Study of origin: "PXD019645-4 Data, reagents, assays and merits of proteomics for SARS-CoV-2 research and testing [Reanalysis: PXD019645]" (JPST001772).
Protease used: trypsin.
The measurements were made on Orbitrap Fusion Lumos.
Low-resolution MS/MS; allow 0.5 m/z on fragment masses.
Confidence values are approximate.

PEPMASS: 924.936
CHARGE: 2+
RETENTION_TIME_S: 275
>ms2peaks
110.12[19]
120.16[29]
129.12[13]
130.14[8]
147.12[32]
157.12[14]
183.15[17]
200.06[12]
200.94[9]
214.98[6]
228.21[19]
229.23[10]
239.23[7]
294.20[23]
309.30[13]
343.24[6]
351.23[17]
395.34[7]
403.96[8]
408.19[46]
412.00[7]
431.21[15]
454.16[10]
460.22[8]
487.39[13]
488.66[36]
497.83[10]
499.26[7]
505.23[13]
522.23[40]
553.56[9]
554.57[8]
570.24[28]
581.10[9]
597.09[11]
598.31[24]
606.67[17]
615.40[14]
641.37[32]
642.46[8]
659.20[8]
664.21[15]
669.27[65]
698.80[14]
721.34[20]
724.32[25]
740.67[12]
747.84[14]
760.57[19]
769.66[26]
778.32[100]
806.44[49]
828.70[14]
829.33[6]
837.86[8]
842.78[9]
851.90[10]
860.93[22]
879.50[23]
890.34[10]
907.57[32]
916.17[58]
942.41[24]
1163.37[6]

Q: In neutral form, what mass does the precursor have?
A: 1847.857 Da, the result of (m/z minus 1.00728) times 2.

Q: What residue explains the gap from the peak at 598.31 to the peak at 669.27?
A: The gap comes to 70.96. The residue that fits is alanine (A), residue mass 71.04.

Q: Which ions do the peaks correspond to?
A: 110.12: imm H | 120.16: imm F | 129.12: a1 or y1-18 | 147.12: y1 | 200.06: a2 | 228.21: b2 | 294.20: y2 | 351.23: y3 | 395.34: b4-17 | 408.19: y4 | 497.83: b10^2 | 499.26: b5 | 505.23: y5-17 | 522.23: y5 | 598.31: b6 | 641.37: a7 | 669.27: b7 | 721.34: b14^2 | 724.32: y7 | 778.32: b16^2 | 806.44: b8 | 837.86: y17-18^2 | 851.90: b17^2 | 879.50: a9 | 907.57: b9 | 916.17: precursor-18^2 | 942.41: y9 | 1163.37: y11-17

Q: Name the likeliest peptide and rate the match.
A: RAPSSVAHTSMSDNGGFK, confident, 99%

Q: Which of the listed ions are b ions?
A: b2, b5, b6, b7, b8, b9, b10, b14, b16 and b17.

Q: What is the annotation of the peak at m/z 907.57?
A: m/z 907.57 corresponds to b9, i.e. the first 9 residues (RAPSSVAHT), charge 1+.

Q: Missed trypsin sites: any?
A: No cut occurred after R1, so the count is 1.

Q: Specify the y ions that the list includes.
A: y1, y2, y3, y4, y5, y7 and y9.